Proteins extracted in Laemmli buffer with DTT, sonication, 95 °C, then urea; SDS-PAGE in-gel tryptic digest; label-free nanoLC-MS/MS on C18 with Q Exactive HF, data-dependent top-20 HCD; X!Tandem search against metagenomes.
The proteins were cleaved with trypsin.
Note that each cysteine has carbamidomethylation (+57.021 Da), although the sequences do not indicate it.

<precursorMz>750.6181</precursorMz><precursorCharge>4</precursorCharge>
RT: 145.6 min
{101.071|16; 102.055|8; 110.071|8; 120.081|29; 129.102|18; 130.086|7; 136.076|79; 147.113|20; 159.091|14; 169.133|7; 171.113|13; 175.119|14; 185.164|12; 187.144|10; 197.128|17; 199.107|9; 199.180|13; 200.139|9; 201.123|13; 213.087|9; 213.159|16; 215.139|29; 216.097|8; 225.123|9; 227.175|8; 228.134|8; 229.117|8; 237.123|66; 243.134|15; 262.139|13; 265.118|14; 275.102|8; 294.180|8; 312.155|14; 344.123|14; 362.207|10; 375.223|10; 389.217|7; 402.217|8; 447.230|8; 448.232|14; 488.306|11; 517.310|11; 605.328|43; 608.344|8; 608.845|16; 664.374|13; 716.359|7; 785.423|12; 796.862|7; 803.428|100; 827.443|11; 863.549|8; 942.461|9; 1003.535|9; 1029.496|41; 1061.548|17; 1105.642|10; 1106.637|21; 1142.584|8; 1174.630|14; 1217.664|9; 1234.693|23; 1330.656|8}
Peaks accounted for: 147.113 y1, 294.180 y2, 197.128 y3 2+, 605.328 y5, 803.428 y7, 402.217 y7 2+, 1003.535 y9, 243.134 b2, 448.232 b8 2+, 129.102 y1-H2O, 130.086 y1-NH3, 785.423 y7-H2O, 225.123 b2-H2O, 102.055 a1, 215.139 a2, 171.113 LG internal, 199.107 PT internal, 200.139 NI-CO internal, 201.123 SI internal, 213.087 PD internal, 228.134 NI internal, 237.123 YT-CO internal, 265.118 YT internal, 312.155 PDV internal, 362.207 TFI internal, 110.071 imm. H, 120.081 imm. F, 136.076 imm. Y
Likeliest peptide: ELGPTFIHAYTSCNIEYSIPTPDVFK - high
Calculated monoisotopic mass: 2998.4423 Da
Mass error: +0.3 ppm
Share of listed intensity explained: 58%
Bond coverage: 8 of 25
Order not fixed by the main ion series: E1-L2, G3-H8, A9-Y17, S18-I19, P20-T21, P22-D23